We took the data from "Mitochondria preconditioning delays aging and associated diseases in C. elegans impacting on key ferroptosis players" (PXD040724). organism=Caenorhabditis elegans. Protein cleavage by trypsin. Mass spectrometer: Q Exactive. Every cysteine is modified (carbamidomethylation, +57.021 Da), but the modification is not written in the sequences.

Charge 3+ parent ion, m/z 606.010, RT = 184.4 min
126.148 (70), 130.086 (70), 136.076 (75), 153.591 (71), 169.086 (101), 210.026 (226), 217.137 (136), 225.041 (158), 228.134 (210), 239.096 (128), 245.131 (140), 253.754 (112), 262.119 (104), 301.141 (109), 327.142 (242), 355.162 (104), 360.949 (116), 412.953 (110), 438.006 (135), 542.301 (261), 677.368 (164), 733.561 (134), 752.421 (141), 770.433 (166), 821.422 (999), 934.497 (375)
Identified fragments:
821.422	y7
934.497	y8
542.301	b5
228.134	int(IN)
245.131	b2
217.137	a2
262.119	int(NF)
130.086	y1-NH3
Proposed sequence: MLTPVINLLGEINNFK (prob. 0.90)
Elemental formula: C83H138N20O23S
Calculated mass: 1814.9964 Da
Matched intensity: 49%
Cleavages seen: 4 of 15
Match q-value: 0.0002
Taxon: Caenorhabditis elegans
Order not fixed by the main ion series: M1-L2, T3-V5, I6-L8, G10-K16